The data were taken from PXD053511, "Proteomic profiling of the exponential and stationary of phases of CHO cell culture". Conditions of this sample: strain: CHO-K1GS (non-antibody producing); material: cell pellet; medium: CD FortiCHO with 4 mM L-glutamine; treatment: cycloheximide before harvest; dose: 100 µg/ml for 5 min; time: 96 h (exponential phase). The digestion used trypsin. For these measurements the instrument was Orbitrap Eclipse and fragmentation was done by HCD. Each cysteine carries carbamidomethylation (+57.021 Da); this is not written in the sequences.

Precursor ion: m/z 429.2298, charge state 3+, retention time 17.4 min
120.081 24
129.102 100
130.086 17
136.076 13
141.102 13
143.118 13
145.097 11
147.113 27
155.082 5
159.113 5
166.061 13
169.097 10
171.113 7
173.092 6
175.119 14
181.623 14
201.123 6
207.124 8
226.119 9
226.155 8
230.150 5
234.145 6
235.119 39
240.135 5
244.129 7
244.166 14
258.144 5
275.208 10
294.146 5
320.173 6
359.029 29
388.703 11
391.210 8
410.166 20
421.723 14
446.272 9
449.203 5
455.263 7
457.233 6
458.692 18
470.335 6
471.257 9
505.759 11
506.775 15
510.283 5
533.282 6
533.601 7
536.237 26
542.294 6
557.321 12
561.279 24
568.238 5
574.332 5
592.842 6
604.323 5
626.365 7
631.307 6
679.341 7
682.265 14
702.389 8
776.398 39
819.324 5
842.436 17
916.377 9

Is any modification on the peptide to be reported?
No modification to report.

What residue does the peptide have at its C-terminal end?
K, lysine.

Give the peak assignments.
129.102 [y1-H2O], 776.398 [y7], 147.113 [y1], 120.081 [immonium F], 561.279 [b10-H2O 2+], 130.086 [y1-NH3], 388.703 [y7 2+], 505.759 [y9 2+], 679.341 [y6], 234.145 [y2], 457.233 [y8 2+], 510.283 [b4]

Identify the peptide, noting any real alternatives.
* FKPHPSNMISK [very strong]

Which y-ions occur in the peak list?
y1, y2, y6, y7, y8 and y9.

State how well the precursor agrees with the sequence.
By calculation the m/z is 429.2289, which means an error of +2.1 ppm.